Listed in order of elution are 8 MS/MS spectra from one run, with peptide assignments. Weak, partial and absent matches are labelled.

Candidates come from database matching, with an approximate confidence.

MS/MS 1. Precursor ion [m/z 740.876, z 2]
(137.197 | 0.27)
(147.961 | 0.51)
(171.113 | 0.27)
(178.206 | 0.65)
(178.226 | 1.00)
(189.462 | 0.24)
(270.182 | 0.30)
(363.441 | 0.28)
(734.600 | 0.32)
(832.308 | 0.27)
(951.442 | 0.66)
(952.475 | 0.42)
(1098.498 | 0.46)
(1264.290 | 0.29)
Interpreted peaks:
171.113 b2
270.182 b3
951.442 y7
1098.498 y8
Proposed peptide: AVVLM[Oxidation]GK[GG]NTMMR
Match confidence: 90%

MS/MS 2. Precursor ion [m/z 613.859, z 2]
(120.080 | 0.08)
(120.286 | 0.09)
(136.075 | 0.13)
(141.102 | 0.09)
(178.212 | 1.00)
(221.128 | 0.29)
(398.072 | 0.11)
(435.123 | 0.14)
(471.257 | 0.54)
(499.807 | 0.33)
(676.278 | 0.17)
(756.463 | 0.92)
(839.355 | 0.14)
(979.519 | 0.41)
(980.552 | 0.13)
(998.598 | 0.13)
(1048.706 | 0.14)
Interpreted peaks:
471.257 b3
499.807 y8^2+
756.463 y7
998.598 y8
Proposed peptide: DLK[GG]PSNIVVK
Match confidence: 60%

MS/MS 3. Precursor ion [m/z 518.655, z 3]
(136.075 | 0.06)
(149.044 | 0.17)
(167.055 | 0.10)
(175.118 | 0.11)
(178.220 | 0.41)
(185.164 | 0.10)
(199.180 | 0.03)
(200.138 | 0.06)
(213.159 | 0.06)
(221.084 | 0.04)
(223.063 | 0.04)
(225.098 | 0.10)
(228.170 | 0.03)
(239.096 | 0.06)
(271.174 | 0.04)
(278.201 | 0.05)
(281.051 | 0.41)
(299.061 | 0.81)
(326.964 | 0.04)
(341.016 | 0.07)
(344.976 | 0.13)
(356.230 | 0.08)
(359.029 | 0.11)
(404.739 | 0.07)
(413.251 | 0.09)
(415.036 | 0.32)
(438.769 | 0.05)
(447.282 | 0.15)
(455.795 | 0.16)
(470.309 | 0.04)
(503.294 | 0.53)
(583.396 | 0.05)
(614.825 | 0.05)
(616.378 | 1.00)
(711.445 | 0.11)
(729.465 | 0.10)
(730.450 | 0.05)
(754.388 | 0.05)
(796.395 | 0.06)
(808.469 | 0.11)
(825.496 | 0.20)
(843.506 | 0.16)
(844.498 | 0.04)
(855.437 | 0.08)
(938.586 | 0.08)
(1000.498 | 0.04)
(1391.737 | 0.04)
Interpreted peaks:
175.118 y1
228.170 VK internal
271.174 y2-NH3
356.230 b5^2+
404.739 b6-NH3^2+
413.251 b6^2+
470.309 b3
503.294 y4
583.396 b4
616.378 y5
711.445 b5
729.465 y6
808.469 b6-NH3
825.496 b6
843.506 y7
938.586 b7
Proposed peptide: K[GG]VKLQNILSQLR
Match confidence: 50%
Next best: KVK[GG]LQNILSQLR 50%
The doubt is over which residue is modified.

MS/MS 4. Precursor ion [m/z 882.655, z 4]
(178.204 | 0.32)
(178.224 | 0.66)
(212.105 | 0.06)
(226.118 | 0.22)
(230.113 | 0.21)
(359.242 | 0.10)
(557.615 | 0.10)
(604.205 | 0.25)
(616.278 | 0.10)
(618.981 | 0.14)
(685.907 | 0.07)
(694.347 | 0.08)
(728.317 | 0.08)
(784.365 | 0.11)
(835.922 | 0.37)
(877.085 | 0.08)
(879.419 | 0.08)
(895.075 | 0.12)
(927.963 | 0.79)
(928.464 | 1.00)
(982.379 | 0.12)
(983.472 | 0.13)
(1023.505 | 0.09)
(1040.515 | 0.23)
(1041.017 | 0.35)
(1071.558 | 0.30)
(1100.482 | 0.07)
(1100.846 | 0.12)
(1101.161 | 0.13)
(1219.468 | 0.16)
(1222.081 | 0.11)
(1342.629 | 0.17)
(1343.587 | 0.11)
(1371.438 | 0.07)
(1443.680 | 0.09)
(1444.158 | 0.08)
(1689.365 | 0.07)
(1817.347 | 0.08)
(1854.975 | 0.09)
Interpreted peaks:
212.105 b2-H2O
230.113 b2
359.242 y3
557.615 y13^3+
604.205 PGSC[Carbamidomethyl]SD internal
616.278 PSMVSN internal
618.981 y15^3+
784.365 PSPEMK[GG] internal
835.922 y13^2+
895.075 y23^3+
927.963 y15^2+
928.464 y15^2+ 13C
983.472 y16-NH3^2+
1040.515 y17^2+
1041.017 y17^2+ 13C
1071.558 y9
Proposed peptide: TQPSMVSNPGSC[Carbamidomethyl]SDPQPSPEMK[GG]PHSYLDAIR
Match confidence: 90%

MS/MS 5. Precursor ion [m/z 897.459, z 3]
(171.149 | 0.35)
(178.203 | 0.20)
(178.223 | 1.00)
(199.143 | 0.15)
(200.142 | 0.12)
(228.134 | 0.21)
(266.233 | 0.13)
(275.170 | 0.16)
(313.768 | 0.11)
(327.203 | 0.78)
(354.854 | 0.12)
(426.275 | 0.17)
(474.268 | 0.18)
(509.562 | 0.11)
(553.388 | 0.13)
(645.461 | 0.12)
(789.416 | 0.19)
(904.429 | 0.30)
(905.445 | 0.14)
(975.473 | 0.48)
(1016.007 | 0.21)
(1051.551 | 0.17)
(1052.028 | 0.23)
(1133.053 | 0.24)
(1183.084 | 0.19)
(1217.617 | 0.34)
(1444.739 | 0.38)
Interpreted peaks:
171.149 a2
199.143 b2
200.142 VQ-CO internal
228.134 VQ internal
275.170 y3
327.203 b3
426.275 b4
474.268 y5
789.416 y8
904.429 y9
975.473 y10
1016.007 y18^2+
1133.053 y20^2+
1217.617 y11
1444.739 y13
Proposed peptide: VVQVYADTQEINLK[GG]ADSEVAQAGK
Match confidence: 90%

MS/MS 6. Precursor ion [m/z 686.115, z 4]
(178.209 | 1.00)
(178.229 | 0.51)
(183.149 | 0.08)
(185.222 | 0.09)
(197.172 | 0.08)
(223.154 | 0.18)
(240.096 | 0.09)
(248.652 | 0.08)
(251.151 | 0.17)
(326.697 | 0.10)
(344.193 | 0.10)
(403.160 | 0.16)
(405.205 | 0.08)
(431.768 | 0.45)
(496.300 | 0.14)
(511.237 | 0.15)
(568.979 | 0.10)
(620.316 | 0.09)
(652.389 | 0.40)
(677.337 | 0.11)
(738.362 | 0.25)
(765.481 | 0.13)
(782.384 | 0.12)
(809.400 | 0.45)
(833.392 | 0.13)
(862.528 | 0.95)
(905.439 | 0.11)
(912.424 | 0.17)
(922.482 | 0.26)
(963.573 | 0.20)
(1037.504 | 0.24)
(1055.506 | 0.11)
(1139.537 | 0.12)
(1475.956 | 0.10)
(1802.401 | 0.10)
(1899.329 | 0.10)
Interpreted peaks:
223.154 a2
248.652 y4^2+
251.151 b2
326.697 y6^2+
405.205 b7^2+
431.768 y8^2+
496.300 y4
511.237 b4
568.979 y14^3+
652.389 y6
738.362 b6
765.481 y7
809.400 b7
833.392 b13^2+
862.528 y8
922.482 b8
963.573 y9
1037.504 b9
Proposed peptide: HLMELNALDK[GG]QEELTPLGVHLAR
Match confidence: 99%

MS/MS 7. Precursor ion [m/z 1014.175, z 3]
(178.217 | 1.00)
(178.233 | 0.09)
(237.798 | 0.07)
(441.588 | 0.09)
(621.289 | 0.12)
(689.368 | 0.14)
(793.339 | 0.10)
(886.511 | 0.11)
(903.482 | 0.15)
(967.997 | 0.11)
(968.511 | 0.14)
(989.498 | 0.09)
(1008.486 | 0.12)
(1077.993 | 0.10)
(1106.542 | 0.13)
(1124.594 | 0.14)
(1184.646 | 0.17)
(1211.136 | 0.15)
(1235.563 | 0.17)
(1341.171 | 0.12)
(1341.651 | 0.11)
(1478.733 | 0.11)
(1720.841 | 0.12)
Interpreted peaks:
621.289 y4
689.368 b12^2+
793.339 y6
886.511 b7
903.482 b14^2+
967.997 b15^2+
1008.486 parent-NH3^3+
1077.993 y17^2+
1106.542 y9
1124.594 b18^2+
1235.563 y10
1720.841 y13
Proposed peptide: RLVEIQFPAEHGWK[GG]ESLLGDMEWR
Match confidence: 90%

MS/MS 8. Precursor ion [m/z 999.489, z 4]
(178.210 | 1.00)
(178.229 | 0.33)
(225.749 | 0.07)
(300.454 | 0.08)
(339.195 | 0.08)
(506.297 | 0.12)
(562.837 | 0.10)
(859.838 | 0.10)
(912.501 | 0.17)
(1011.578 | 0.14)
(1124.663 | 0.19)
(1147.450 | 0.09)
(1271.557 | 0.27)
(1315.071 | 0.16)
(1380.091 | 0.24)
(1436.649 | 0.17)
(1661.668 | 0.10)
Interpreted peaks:
506.297 b8^2+
562.837 b9^2+
912.501 b7
1011.578 b8
1124.663 b9
1147.450 y10
1271.557 y23^2+
1315.071 y24^2+
1661.668 y15
Proposed peptide: LK[GG]NLLTDVLLESPVDGWQVVEAQGEDNMETEHGSK
Match confidence: 60%

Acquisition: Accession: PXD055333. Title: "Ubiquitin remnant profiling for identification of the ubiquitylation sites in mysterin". Sample organism: Homo sapiens. Peptides were generated by digestion with trypsin. How were the spectra acquired? On Orbitrap Fusion Lumos, using HCD.